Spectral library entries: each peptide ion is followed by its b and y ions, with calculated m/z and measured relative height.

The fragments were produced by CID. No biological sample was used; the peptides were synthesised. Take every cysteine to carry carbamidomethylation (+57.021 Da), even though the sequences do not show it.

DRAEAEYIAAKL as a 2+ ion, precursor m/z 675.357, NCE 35
260.197 | 119 y2
272.135 | 19 b2
331.234 | 62 y3
336.651 | 3 b6(2+)
343.172 | 16 b3
402.271 | 73 y4
404.234 | 13 y7(2+)
418.183 | 74 b7(2+)
472.215 | 52 b4
474.725 | 142 b8(2+)
504.274 | 13 y9(2+)
510.243 | 130 b9(2+)
515.355 | 48 y5
543.252 | 104 b5
545.762 | 49 b10(2+)
609.809 | 113 b11(2+)
617.843 | 343 y11(2+)
678.419 | 7 y6
807.461 | 36 y7
835.358 | 271 b7
878.498 | 38 y8
948.442 | 384 b8
1007.541 | 10 y9
1019.479 | 497 b9
1078.578 | 28 y10
1090.516 | 999 b10
1218.611 | 25 b11
1234.679 | 1 y11

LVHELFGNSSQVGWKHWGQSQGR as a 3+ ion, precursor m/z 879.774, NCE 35
296.676 | 9 b5(2+)
316.659 | 3 y6(2+)
350.219 | 87 b3
360.199 | 4 y3
370.211 | 8 b6(2+)
447.231 | 34 y4
455.743 | 3 b8(2+)
478.228 | 82 y8(2+)
479.261 | 145 b4
499.259 | 10 b9(2+)
542.276 | 61 y9(2+)
575.290 | 27 y5
592.345 | 186 b5
632.311 | 116 y6
635.315 | 37 y10(2+)
656.338 | 9 b12(2+)
663.826 | 55 y11(2+)
713.360 | 76 y12(2+)
739.414 | 204 b6
777.390 | 49 y13(2+)
777.889 | 54 b14(2+)
796.435 | 117 b7
818.390 | 183 y7
820.906 | 59 y14(2+)
841.936 | 166 b15(2+)
864.422 | 189 y15(2+)
910.466 | 41 b16(2+)
910.478 | 41 b8
921.443 | 135 y16(2+)
949.954 | 854 y17(2+)
955.449 | 242 y8
997.510 | 44 b9
1003.505 | 21 b17(2+)
1023.488 | 999 y18(2+)
1032.016 | 34 b18(2+)
1080.030 | 725 y19(2+)
1083.544 | 92 y9
1084.542 | 46 b10
1139.561 | 5 b20(2+)
1144.551 | 632 y20(2+)
1203.591 | 26 b21(2+)
1213.081 | 214 y21(2+)
1262.615 | 7 y22(2+)
1269.624 | 10 y10
1311.669 | 40 b12
1326.645 | 46 y11
1368.691 | 27 b13
1425.714 | 10 y12
1553.772 | 1 y13
1554.770 | 19 b14
1682.865 | 26 b15

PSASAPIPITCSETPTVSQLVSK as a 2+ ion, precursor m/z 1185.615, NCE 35
333.213 | 6 y3
343.161 | 4 b4
414.198 | 32 b5
446.297 | 16 y4
511.251 | 24 b6
574.356 | 13 y5
624.335 | 135 b7
638.343 | 7 y12(2+)
661.388 | 100 y6
718.359 | 2 y13(2+)
721.388 | 12 b8
760.456 | 24 y7
768.882 | 4 y14(2+)
825.424 | 5 y15(2+)
834.472 | 78 b9
861.504 | 10 y8
873.951 | 238 y16(2+)
930.493 | 10 y17(2+)
935.520 | 30 b10
958.557 | 270 y9
979.019 | 197 y18(2+)
1014.538 | 115 y19(2+)
1058.054 | 26 y20(2+)
1059.604 | 164 y10
1093.572 | 34 y21(2+)
1095.550 | 31 b11
1137.088 | 25 y22(2+)
1188.647 | 12 y11
1275.679 | 107 y12
1311.625 | 48 b13
1412.673 | 99 b14
1435.710 | 103 y13
1509.725 | 4 b15
1536.757 | 320 y14
1610.773 | 17 b16
1649.841 | 19 y15
1709.841 | 61 b17
1746.894 | 999 y16
1796.874 | 13 b18
1859.978 | 19 y17
1924.932 | 14 b19
1957.031 | 255 y18

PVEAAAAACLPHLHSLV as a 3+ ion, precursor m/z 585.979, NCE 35
197.128 | 102 b2
228.134 | 5 y4(2+)
231.170 | 18 y2
318.202 | 14 y3
326.171 | 114 b3
353.206 | 24 y6(2+)
397.208 | 99 b4
401.732 | 99 y7(2+)
455.261 | 51 y4
458.274 | 34 y8(2+)
468.245 | 108 b5
538.289 | 140 y9(2+)
539.282 | 130 b6
568.345 | 159 y5
573.808 | 77 y10(2+)
594.795 | 11 b12(2+)
609.327 | 135 y11(2+)
610.320 | 107 b7
644.845 | 253 y12(2+)
651.337 | 23 b13(2+)
680.364 | 235 y13(2+)
681.357 | 78 b8
705.404 | 34 y6
715.882 | 145 y14(2+)
719.867 | 136 b14(2+)
763.383 | 214 b15(2+)
780.404 | 999 y15(2+)
802.457 | 302 y7
819.925 | 89 b16(2+)
829.938 | 146 y16(2+)
841.387 | 80 b9
915.541 | 50 y8
954.471 | 36 b10
1051.524 | 1 b11
1075.572 | 55 y9
1146.609 | 39 y10
1217.646 | 15 y11
1288.683 | 2 y12
1301.667 | 2 b13

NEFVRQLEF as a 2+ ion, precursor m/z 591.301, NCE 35
166.086 | 3 y1
244.093 | 83 b2
295.129 | 67 y2
387.698 | 7 b6(2+)
391.161 | 140 b3
408.213 | 16 y3
444.240 | 59 b7(2+)
469.758 | 12 y7(2+)
490.230 | 116 b4
508.762 | 999 b8(2+)
534.280 | 10 y8(2+)
536.271 | 31 y4
646.331 | 44 b5
692.373 | 176 y5
774.389 | 52 b6
791.441 | 109 y6
887.473 | 302 b7
938.509 | 160 y7
1016.516 | 144 b8

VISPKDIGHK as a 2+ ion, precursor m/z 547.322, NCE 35
213.160 | 119 b2
263.173 | 2 b5(2+)
284.172 | 19 y2
285.156 | 4 y5(2+)
300.192 | 90 b3
320.687 | 1 b6(2+)
341.193 | 59 y3
349.203 | 40 y6(2+)
377.229 | 34 b7(2+)
397.245 | 3 b4
397.730 | 142 y7(2+)
405.740 | 3 b8(2+)
441.246 | 999 y8(2+)
454.277 | 468 y4
474.269 | 108 b9(2+)
497.788 | 110 y9(2+)
525.340 | 18 b5
569.304 | 57 y5
640.366 | 421 b6
697.399 | 33 y6
753.451 | 65 b7
794.452 | 338 y7
810.472 | 35 b8
881.484 | 435 y8
947.531 | 144 b9
994.568 | 8 y9

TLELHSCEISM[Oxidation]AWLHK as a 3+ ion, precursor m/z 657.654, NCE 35
199.132 | 4 y3(2+)
215.139 | 83 b2
284.172 | 56 y2
292.171 | 8 y4(2+)
341.182 | 16 b6(2+)
344.182 | 58 b3
397.256 | 79 y3
401.207 | 22 y6(2+)
421.197 | 11 b7(2+)
444.723 | 86 y7(2+)
457.266 | 42 b4
485.719 | 75 b8(2+)
501.266 | 80 y8(2+)
542.261 | 73 b9(2+)
583.335 | 159 y4
585.777 | 79 b10(2+)
594.325 | 84 b5
645.802 | 113 y10(2+)
654.372 | 2 y5
681.357 | 14 b6
689.318 | 149 y11(2+)
694.813 | 18 b12(2+)
757.848 | 431 y12(2+)
787.853 | 22 b13(2+)
801.408 | 68 y6
814.390 | 289 y13(2+)
841.387 | 35 b7
844.395 | 71 b14(2+)
878.911 | 999 y14(2+)
888.440 | 199 y7
912.924 | 88 b15(2+)
935.453 | 45 y15(2+)
970.430 | 144 b8
1001.524 | 32 y8
1083.514 | 83 b9
1130.566 | 6 y9
1170.546 | 11 b10
1290.597 | 9 y10
1317.581 | 4 b11
1377.629 | 6 y11
1388.618 | 14 b12
1574.698 | 1 b13
1687.782 | 2 b14